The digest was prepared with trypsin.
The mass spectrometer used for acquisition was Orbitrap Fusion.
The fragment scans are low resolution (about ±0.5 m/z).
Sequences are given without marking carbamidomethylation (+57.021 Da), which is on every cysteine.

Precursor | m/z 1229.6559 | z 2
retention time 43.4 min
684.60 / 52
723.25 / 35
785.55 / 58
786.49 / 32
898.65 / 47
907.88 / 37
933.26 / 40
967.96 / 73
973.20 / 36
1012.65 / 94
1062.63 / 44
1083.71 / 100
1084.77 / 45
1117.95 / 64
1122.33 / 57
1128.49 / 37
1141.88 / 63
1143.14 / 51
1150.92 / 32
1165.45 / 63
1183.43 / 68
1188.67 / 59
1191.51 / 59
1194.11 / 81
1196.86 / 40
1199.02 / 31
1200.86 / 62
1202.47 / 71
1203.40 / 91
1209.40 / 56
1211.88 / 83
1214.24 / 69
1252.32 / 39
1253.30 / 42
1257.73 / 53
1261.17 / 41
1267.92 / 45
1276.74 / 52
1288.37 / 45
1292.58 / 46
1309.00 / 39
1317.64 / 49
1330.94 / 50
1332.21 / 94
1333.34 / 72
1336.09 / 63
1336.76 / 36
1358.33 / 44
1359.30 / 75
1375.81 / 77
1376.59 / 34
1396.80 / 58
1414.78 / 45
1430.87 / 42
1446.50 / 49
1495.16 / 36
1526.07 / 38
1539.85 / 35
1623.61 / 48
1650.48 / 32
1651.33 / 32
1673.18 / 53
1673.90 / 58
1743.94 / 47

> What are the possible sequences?
TGKDALEAFEEALANITPVLEVK
Conf.: 99%

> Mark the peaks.
684.60 y6 | 785.55 y7 | 898.65 y8 | 1012.65 y9 | 1062.63 b10 | 1083.71 y10 | 1084.77 y10 13C | 1150.92 y21(2+) | 1191.51 b11 | 1196.86 y11 | 1267.92 y12 | 1375.81 b13 | 1396.80 y13 | 1673.90 b16 | 1743.94 y16

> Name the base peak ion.
m/z: 1083.71 | Ion: y10 | Description: the last 10 residues (ANITPVLEVK), charge 1+

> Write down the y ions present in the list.
y6, y7, y8, y9, y10, y11, y12, y13, y16 and y21.